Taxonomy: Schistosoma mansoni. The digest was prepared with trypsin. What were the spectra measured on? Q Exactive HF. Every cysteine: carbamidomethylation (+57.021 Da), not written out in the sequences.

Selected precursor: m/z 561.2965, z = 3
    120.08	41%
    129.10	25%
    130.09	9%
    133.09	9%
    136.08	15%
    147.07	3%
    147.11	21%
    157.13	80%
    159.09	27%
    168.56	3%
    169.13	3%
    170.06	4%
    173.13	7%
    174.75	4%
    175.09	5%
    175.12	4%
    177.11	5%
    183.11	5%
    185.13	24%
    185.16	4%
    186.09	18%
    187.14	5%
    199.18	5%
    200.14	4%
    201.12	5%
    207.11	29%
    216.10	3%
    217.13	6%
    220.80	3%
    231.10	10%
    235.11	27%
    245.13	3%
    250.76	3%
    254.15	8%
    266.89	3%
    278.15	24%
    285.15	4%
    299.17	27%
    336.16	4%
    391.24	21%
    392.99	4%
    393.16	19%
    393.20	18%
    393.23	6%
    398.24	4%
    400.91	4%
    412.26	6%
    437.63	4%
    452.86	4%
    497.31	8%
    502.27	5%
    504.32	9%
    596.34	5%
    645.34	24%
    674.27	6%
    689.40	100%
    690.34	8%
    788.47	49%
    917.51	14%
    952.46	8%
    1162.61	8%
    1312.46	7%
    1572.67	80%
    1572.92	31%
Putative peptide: AISFTGSTEVGQLIMK (very high)
Elemental formula: C74H124N18O24S | Calculated monoisotopic mass: 1680.8757 Da | Precursor error: -4.7 ppm | Observed mass: 1680.868 Da
Peak labels:
689.40 y6
157.13 a2
788.47 y7
120.08 immonium F
207.11 internal SF-CO
299.17 internal GQL
235.11 internal SF
129.10 y1-H2O
278.15 y2
185.13 b2
147.11 y1
391.24 y3
186.09 internal GQ
917.51 y8
231.10 internal TE
504.32 y4
130.09 y1-NH3
1162.61 y11
254.15 b3-H2O
173.13 internal IS-CO
412.26 internal GQLI
217.13 internal IM-CO
183.11 internal IS-H2O
201.12 internal IS
398.24 internal VGQL
336.16 internal SFT
285.15 internal VGQ
245.13 internal IM